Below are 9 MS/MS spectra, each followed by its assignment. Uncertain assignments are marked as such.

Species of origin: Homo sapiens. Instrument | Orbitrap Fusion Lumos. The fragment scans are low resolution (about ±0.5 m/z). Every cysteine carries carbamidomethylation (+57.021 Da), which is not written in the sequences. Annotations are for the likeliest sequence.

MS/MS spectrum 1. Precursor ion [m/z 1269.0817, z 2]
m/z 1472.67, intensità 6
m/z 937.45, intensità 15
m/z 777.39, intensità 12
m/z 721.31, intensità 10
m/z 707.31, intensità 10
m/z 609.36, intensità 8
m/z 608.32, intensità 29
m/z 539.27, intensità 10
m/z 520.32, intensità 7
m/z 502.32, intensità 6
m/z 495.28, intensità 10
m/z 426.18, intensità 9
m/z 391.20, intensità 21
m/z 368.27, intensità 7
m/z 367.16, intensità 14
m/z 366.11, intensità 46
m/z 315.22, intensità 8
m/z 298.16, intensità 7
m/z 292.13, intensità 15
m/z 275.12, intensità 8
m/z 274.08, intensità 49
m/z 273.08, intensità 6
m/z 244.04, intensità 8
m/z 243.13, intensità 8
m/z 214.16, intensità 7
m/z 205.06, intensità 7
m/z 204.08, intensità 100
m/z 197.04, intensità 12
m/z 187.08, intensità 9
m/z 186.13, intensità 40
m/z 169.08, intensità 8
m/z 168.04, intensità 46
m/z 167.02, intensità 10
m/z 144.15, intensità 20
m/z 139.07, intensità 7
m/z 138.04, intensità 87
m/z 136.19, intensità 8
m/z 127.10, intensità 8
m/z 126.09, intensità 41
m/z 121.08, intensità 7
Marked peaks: none
Ranked matches: no reliable match

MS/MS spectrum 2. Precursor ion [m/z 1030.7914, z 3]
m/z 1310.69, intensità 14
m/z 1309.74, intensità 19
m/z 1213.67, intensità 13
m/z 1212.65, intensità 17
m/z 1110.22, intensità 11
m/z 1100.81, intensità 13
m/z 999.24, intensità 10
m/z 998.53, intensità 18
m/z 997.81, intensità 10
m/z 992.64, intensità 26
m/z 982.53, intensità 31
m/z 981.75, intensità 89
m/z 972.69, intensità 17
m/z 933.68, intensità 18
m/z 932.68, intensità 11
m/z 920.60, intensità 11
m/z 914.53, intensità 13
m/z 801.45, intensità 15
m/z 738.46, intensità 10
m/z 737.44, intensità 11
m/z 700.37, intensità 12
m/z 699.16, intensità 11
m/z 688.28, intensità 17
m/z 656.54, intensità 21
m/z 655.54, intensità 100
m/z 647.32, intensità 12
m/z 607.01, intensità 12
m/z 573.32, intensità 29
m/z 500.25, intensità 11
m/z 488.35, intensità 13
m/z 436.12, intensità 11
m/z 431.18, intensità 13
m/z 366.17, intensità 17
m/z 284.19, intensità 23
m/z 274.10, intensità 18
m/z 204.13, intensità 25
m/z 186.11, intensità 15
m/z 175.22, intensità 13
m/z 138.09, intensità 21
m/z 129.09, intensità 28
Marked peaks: none
Ranked matches: unidentified

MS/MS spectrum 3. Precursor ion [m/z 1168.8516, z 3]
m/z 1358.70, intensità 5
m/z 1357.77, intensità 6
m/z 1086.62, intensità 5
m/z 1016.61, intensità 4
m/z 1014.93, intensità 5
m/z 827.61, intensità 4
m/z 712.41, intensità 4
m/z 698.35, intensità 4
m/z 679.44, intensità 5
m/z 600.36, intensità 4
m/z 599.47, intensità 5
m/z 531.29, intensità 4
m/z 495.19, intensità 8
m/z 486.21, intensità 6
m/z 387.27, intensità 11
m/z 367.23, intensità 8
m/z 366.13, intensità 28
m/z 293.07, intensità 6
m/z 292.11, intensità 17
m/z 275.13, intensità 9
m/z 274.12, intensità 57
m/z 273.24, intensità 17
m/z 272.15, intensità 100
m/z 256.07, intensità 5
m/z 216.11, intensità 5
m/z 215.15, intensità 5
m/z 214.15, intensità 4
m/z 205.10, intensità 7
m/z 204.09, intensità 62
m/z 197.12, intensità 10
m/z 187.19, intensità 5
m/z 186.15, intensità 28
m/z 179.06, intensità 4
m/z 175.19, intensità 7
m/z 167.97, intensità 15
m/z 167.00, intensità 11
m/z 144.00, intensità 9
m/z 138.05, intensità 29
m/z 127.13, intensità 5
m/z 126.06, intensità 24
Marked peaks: none
Ranked matches: no confident match

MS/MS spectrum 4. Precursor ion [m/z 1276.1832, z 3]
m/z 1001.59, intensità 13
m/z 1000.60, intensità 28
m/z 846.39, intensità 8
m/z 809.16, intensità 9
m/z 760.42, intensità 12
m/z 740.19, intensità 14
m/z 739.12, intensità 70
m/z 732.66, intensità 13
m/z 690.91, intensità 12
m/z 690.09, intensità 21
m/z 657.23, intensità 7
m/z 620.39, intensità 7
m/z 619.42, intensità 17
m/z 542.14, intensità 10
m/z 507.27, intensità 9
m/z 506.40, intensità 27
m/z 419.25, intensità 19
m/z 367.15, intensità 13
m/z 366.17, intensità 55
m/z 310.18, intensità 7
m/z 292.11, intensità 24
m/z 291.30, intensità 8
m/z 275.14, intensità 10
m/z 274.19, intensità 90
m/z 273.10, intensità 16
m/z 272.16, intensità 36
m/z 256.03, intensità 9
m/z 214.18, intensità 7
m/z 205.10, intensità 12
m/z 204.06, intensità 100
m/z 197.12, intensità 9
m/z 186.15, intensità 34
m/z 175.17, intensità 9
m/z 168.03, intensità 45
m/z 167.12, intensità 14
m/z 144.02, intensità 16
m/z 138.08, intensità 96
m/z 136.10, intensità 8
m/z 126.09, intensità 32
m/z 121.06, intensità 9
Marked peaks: none
Ranked matches: unidentified

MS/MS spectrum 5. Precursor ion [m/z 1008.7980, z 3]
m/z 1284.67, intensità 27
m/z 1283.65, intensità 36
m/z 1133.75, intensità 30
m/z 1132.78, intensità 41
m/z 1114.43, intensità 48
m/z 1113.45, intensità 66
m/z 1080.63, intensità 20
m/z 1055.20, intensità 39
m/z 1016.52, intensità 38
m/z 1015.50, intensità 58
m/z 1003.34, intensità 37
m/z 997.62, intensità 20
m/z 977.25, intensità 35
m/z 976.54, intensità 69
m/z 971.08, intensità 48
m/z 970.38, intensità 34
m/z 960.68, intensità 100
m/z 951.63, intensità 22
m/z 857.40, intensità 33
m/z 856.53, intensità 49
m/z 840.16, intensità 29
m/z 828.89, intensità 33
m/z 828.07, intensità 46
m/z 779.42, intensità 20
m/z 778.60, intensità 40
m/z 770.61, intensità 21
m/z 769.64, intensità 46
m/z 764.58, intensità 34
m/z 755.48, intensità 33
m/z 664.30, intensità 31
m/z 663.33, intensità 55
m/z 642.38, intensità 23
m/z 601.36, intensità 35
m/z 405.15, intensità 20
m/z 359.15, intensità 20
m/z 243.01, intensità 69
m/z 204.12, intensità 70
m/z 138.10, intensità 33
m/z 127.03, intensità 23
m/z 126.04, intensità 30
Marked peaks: none
Ranked matches: unidentified

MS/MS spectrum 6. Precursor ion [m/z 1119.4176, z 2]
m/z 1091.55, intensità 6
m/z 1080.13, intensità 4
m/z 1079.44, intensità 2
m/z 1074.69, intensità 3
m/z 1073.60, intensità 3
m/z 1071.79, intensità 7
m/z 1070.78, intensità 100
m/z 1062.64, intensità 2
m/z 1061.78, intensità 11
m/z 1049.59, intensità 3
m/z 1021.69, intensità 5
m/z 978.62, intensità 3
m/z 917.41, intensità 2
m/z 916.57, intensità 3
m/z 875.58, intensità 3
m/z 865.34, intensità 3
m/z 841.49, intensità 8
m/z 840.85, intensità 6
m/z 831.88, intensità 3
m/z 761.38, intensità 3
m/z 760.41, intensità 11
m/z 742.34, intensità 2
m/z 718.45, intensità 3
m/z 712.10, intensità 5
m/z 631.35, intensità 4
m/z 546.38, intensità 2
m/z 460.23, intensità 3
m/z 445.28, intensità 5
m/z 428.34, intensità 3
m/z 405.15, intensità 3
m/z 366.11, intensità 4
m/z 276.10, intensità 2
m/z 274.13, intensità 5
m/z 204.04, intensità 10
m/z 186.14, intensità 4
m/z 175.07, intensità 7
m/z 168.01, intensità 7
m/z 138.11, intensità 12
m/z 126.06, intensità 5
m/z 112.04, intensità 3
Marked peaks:
175.07,y1+ +R
445.28,y4+ +GGR
631.35,y6+ +GE
760.41,y7+ +E
1091.55,y10+ +SED
546.38,y10++
460.23,b4+
865.34,b7+ +EEF
428.34,y4-NH3+
742.34,y7-H2O+
1073.60,y10-H2O+
840.85,y15-H3PO4++
1070.78,parent-H3PO4++
761.38,y7+ iso1
Ranked matches: {"IACDEEFS(+79.97)DSEDEGEGGRR": 0.95}

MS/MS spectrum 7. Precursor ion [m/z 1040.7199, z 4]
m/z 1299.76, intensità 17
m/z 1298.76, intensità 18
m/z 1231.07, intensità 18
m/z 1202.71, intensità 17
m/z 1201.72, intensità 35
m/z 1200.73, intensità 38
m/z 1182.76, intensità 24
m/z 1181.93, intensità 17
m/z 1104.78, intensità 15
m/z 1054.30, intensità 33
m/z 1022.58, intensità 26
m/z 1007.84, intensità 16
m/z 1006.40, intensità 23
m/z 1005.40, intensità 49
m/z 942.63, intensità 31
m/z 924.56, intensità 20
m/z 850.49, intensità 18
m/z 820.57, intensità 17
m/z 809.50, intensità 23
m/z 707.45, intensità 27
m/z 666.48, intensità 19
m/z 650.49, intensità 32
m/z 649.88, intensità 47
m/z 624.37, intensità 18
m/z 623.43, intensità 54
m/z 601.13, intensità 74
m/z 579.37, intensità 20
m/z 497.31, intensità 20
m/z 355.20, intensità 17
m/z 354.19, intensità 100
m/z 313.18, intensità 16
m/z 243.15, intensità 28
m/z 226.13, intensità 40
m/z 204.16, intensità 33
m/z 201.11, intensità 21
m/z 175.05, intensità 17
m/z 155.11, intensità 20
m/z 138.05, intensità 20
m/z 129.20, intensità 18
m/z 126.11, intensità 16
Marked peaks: none
Ranked matches: no confident match

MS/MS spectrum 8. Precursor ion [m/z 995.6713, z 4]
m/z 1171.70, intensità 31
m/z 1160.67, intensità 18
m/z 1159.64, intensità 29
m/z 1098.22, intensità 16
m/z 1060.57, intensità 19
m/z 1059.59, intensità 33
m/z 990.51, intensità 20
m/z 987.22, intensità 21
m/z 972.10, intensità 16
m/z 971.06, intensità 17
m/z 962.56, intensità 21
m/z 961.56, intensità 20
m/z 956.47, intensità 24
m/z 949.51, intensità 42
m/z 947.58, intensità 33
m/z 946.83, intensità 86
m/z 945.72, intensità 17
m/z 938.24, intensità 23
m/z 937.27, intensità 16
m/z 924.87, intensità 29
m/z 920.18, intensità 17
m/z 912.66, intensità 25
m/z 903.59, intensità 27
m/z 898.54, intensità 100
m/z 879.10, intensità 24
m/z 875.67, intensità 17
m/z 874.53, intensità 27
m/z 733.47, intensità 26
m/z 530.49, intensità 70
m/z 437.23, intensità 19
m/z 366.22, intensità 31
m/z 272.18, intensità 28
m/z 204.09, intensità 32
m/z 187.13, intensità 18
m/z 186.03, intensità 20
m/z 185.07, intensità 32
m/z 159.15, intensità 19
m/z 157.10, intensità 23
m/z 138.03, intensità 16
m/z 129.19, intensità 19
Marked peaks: none
Ranked matches: unidentified

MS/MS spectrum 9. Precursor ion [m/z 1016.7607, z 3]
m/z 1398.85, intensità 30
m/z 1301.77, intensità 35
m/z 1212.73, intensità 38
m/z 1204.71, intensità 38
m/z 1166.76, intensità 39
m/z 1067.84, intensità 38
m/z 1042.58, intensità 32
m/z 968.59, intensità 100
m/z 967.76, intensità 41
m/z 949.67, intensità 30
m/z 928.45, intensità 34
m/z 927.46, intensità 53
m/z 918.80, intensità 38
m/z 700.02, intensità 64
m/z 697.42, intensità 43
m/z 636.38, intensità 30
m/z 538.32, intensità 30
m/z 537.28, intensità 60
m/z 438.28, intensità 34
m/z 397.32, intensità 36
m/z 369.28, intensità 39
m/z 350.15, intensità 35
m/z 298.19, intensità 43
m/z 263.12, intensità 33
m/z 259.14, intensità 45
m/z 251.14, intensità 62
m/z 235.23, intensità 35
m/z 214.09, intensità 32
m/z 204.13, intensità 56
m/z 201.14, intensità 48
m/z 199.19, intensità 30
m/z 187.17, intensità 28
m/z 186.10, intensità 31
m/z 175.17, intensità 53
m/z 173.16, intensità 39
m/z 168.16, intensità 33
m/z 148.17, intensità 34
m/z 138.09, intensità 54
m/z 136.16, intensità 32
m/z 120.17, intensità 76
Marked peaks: none
Ranked matches: unassigned